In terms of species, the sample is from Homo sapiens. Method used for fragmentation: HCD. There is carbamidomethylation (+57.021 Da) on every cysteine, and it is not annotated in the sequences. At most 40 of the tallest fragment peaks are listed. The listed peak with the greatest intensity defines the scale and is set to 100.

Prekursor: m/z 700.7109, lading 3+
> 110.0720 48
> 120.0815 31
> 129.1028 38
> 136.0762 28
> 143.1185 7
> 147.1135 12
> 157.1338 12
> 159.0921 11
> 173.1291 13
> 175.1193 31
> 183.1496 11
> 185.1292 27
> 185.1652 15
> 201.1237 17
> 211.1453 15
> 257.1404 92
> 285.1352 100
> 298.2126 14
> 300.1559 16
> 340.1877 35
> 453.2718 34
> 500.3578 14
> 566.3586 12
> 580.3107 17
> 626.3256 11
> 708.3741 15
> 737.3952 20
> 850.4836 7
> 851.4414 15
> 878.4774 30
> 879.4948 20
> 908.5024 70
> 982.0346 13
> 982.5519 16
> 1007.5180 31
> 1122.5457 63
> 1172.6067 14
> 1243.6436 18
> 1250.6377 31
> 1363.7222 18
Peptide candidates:
  HFPLELLKDEGLQYLER (prob. 99%)
Molecular formula: C97H150N24O28 | Calculated monoisotopic mass: 2099.1051 Da | Precursor error: +2.7 ppm | Share of listed intensity explained: 74% | Protein match: Leucine-rich repeat-containing protein 28 (LRRC28, Q86X40) | Residues: 29-45 | Protein's organism: Homo sapiens
Ions assigned: {"175.1193": "y1", "580.3107": "y4", "708.3741": "y5", "878.4774": "y7", "1007.5180": "y8", "1122.5457": "y9", "1250.6377": "y10", "1363.7222": "y11", "908.5024": "y15++", "982.0346": "y16++", "285.1352": "b2", "737.3952": "b6", "850.4836": "b7", "257.1404": "a2", "183.1496": "internal-PL-CO", "211.1453": "internal-PL", "300.1559": "internal-EGL", "340.1877": "internal-PLE", "453.2718": "internal-PLEL", "566.3586": "internal-PLELL", "110.0720": "immonium H", "120.0815": "immonium F", "136.0762": "immonium Y"}